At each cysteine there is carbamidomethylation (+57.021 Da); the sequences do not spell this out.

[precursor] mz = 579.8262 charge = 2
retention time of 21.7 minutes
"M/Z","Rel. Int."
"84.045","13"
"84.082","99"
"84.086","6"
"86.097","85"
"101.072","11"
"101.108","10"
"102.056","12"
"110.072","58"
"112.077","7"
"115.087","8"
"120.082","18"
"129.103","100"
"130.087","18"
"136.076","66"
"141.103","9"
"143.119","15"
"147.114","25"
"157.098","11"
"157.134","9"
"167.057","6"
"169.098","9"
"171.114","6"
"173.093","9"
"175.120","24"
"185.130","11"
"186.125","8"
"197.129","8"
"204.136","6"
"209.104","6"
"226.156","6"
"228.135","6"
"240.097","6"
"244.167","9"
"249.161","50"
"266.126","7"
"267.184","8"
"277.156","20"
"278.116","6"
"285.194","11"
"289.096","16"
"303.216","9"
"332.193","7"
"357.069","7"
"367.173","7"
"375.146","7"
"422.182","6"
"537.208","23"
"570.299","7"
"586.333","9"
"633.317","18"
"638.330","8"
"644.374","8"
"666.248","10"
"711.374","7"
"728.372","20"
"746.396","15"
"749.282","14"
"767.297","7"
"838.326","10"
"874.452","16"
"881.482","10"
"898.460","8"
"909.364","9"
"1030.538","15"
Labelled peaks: y1+ (175.12) | y5+ (633.32) | y6+ (746.40) | y7+ (874.45) | y9+ (1030.54) | b2+ (186.13) | b3+ (285.19) | b2-NH3+ (169.10) | b3-H2O+ (267.18) | a1+ (101.11) | imm Q-NH3 (84.05) | imm K-NH3 (84.08) | imm L/I (86.10) | imm Q (101.07)
Peptide matches:
- KGVQIINCAR 99%
Modified residues: only the fixed ones
Chemical formula: C48H87N17O14S
Mass error: +3.4 ppm
Share of listed intensity explained: 32%
Cleavages seen: 6 of 9
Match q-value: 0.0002
Precursor neutral mass: 1157.638 Da
Order not shown by the fragments: I6-A9

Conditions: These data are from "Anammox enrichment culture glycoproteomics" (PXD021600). Organisms in this study: Candidatus Kuenenia stuttgartensis and Candidatus Brocadia sapporoensis. Protein digestion was performed with trypsin. MS/MS on Q Exactive, fragmentation by HCD.